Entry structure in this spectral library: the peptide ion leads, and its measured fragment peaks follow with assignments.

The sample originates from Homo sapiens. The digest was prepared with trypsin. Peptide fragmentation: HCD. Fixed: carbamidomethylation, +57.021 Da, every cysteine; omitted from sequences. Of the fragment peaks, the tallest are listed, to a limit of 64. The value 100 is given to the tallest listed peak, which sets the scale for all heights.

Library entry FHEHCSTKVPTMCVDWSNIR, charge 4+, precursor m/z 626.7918
1. 104.054=15 = imm. M
2. 110.072=9 = imm. H
3. 116.017=5
4. 120.082=10 = imm. F
5. 129.103=19
6. 130.066=12
7. 132.082=5
8. 133.044=33 = imm. C(cam)
9. 136.077=8
10. 147.114=4
11. 159.093=38 = imm. W
12. 171.113=8 = PT-CO internal
13. 175.120=12 = y1
14. 181.098=11 = PT-H2O internal
15. 199.109=10 = PT internal
16. 199.181=7
17. 232.112=11 = CV-CO internal
18. 260.107=4 = CV internal
19. 268.111=5
20. 274.120=8 = WS internal
21. 285.136=18 = b2
22. 302.116=4 = DW internal
23. 312.138=5
24. 329.671=8 = y5-NH3(2+)
25. 375.135=8 = CVD internal
26. 402.249=13 = y3
27. 414.179=9 = b3
28. 460.558=6
29. 489.280=65 = y4
30. 491.567=4
31. 514.229=6 = b8(2+)
32. 530.237=4
33. 551.238=8 = b4
34. 563.761=10 = b9(2+)
35. 624.116=8
36. 653.809=5 = b11-H2O(2+)
37. 655.896=10
38. 662.811=11 = b11(2+)
39. 675.361=76 = y5
40. 678.798=6
41. 690.329=6
42. 704.274=7 = PTMCVD internal
43. 714.337=7
44. 719.312=4
45. 728.333=17 = b12(2+)
46. 756.770=8
47. 758.813=6
48. 759.317=7
49. 763.350=5
50. 772.377=6 = y6-H2O
51. 773.366=5 = y6-NH3
52. 790.388=100 = y6
53. 794.334=5
54. 794.807=6
55. 808.348=13 = b13(2+)
56. 881.330=5
57. 889.457=29 = y7
58. 899.341=4
59. 915.396=10 = b15(2+)
60. 916.388=12
61. 1027.445=4 = b8
62. 1049.490=12 = y8
63. 1108.502=9 = b9-H2O
64. 1126.513=8 = b9
Certainty: 99%

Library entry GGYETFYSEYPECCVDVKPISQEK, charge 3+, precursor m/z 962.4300
1. 204.087=32
2. 216.098=11 = SQ internal
3. 228.135=14
4. 253.130=13
5. 258.145=16 = y2-H2O
6. 276.159=13 = y2
7. 278.114=17 = b3
8. 293.114=35 = YE internal
9. 299.137=12
10. 362.133=14
11. 380.149=14
12. 428.216=12
13. 463.188=12
14. 491.245=17 = y4
15. 508.207=27 = b5
16. 509.203=31
17. 608.252=11
18. 610.247=10
19. 621.367=13
20. 637.257=30 = b6-H2O
21. 701.382=100 = y6
22. 733.694=13
23. 761.259=37 = PECCVD internal
24. 829.470=36 = y7
25. 844.904=91 = y14(2+)
26. 860.332=14
27. 910.426=11
28. 926.430=36 = y15(2+)
29. 928.538=44 = y8
30. 944.515=22
31. 953.429=15
32. 998.455=11
33. 1010.441=11
34. 1034.452=16 = y17(2+)
35. 1034.968=11
36. 1043.556=38 = y9
37. 1055.464=49
38. 1115.992=11 = y18(2+)
39. 1151.496=10
40. 1152.484=12
41. 1157.538=11
42. 1159.530=16
43. 1177.079=12
44. 1177.562=11
45. 1225.578=11
46. 1240.604=11
47. 1242.689=16
48. 1243.672=10
49. 1266.607=12
50. 1269.583=12
51. 1302.672=16 = y11
52. 1303.666=56
53. 1304.628=30
54. 1322.572=29
55. 1323.602=15
56. 1398.639=31
57. 1416.660=11
58. 1462.704=16 = y12
59. 1551.673=33
60. 1591.708=11
61. 1592.680=12
62. 1635.841=14
63. 1688.819=62 = y14
64. 1689.772=44
Certainty: 99%

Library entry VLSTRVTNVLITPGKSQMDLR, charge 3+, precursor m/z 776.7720
1. 129.102=7
2. 136.075=13
3. 175.119=10 = y1
4. 185.164=9 = a2
5. 187.143=2 = IT-CO internal
6. 213.159=9 = b2
7. 215.138=3 = IT internal
8. 227.176=2 = LI internal
9. 283.175=7 = PGK internal
10. 288.202=83 = y2
11. 344.157=3
12. 357.248=12
13. 372.155=6
14. 376.220=2
15. 400.219=39
16. 416.177=3
17. 436.253=11 = b8(2+)
18. 443.189=9
19. 471.788=8
20. 473.170=3
21. 485.787=27 = b9(2+)
22. 512.746=3
23. 516.267=52 = y9(2+)
24. 528.330=6
25. 533.813=2 = b10-NH3(2+)
26. 542.259=4
27. 542.330=14 = b10(2+)
28. 566.791=16 = y10(2+)
29. 574.276=10
30. 576.776=3
31. 626.294=3
32. 649.396=10 = b12(2+)
33. 662.329=5 = y5
34. 730.833=3
35. 744.333=17
36. 749.358=16 = y6
37. 758.427=7
38. 762.092=8
39. 770.768=13 = prec-H2O(3+)
40. 845.380=9
41. 871.497=21 = b8
42. 877.450=3 = y7
43. 879.402=2
44. 895.404=14
45. 934.471=14 = y8
46. 936.464=2
47. 942.574=6 = a9
48. 954.551=3
49. 970.564=43 = b9
50. 1012.044=3 = b19-H2O(2+)
51. 1014.513=3
52. 1021.055=31 = b19(2+)
53. 1024.491=26
54. 1031.528=100 = y9
55. 1063.512=3
56. 1083.650=42 = b10
57. 1132.577=29 = y10
58. 1168.735=8 = a11
59. 1196.741=24 = b11
60. 1245.646=11 = y11
61. 1253.763=7
62. 1269.777=8
63. 1279.779=3 = b12-H2O
64. 1297.787=29 = b12
Certainty: 99%

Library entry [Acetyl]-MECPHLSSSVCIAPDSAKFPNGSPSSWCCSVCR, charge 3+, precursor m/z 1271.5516
1. 129.103=27
2. 133.043=17 = imm. C(cam)
3. 174.059=11 = b1
4. 175.120=12 = y1
5. 207.126=9 = PH-CO internal
6. 235.120=15 = PH internal
7. 300.119=10 = PDS internal
8. 303.102=14 = b2
9. 320.129=23
10. 353.148=11
11. 371.158=19 = APDS internal
12. 463.132=11 = b3
13. 499.254=30 = PDSAK internal
14. 570.288=12
15. 646.320=12 = PDSAKF internal
16. 669.253=10 = a5
17. 697.246=61 = b5
18. 699.242=10
19. 782.331=16 = a6
20. 810.331=60 = b6
21. 827.327=20 = y14(2+)
22. 897.363=27 = b7
23. 900.872=26 = y15(2+)
24. 964.913=15 = y16(2+)
25. 1001.446=17
26. 1027.394=9 = y7
27. 1043.956=24 = y18(2+)
28. 1052.516=10
29. 1071.454=14
30. 1080.485=52 = b19(2+)
31. 1081.976=25
32. 1085.809=10
33. 1117.517=29
34. 1149.996=41 = y20(2+)
35. 1170.478=15 = b10
36. 1171.192=9
37. 1171.502=37
38. 1185.500=29 = y21(2+)
39. 1214.515=14
40. 1242.203=18
41. 1265.871=29 = prec-NH3(3+)
42. 1298.516=47 = y10
43. 1300.503=16
44. 1322.058=13 = y23(2+)
45. 1323.583=13
46. 1330.512=28 = b11
47. 1372.084=13
48. 1415.611=15 = a12
49. 1442.554=10 = y12
50. 1443.605=41 = b12
51. 1459.146=24
52. 1459.629=25
53. 1502.158=43 = y27(2+)
54. 1503.629=42
55. 1514.649=63 = b13
56. 1558.673=15 = y28(2+)
57. 1559.174=33 = y28(2+) iso1
58. 1627.726=9
59. 1653.670=100 = y14
60. 1675.737=18 = y30(2+)
61. 1726.703=14 = b15
62. 1800.718=24 = y15
63. 1802.698=16
64. 2012.896=9 = b18
Certainty: 99%